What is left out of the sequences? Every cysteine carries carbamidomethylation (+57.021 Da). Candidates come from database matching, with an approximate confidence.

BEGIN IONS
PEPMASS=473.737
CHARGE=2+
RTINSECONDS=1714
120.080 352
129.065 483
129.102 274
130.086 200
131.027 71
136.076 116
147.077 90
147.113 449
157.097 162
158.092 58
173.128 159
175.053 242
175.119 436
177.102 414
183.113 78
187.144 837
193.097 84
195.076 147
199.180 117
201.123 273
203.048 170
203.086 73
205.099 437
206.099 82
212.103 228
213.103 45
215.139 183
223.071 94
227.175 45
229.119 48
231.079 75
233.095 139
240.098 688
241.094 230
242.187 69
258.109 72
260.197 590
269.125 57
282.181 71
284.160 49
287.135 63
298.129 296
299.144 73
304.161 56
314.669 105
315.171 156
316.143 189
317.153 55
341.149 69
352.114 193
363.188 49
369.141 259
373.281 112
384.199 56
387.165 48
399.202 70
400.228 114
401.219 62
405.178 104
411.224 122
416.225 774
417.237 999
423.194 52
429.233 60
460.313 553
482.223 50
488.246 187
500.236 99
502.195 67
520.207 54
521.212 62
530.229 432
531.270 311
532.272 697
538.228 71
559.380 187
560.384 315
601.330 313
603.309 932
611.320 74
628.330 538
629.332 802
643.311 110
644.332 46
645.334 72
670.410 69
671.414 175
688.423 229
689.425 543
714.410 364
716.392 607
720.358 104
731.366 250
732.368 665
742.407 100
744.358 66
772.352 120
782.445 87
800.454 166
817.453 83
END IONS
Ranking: {"M[Oxidation]T[Dehydrated]LADIER": "90%"}
Mods: oxidation on M1 and dehydration on T2
Elemental formula: C39H67N11O14S
Theoretical neutral mass: 945.4590 Da
Matched intensity: 17%
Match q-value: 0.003
From protein: Electrogenic aspartate/glutamate antiporter SLC25A13, mitochondrial (Slc25a13, Q9QXX4)
Protein positions: 285-292
Species: Mus musculus
Neutral mass: 945.459 Da
Order taken from the database: M1-T2
Peak labels: 158.092 [y(1)-NH3], 175.119 [y(1)], 203.086 [a(2)], 231.079 [b(2)], 287.135 [y(2)-NH3], 304.161 [y(2)], 530.229 [b(5)], 532.272 [y(4)], 603.309 [y(5)], 643.311 [b(6)], 716.392 [y(6)], 744.358 [a(7)], 772.352 [b(7)]

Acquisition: This sample is of Mus musculus origin. Sample details: material: liver; extract: carbamyl-lysine peptide immunoenrichment. Digestion: trypsin. Mass spectrometer: Orbitrap Fusion Lumos. Fragmentation method: HCD.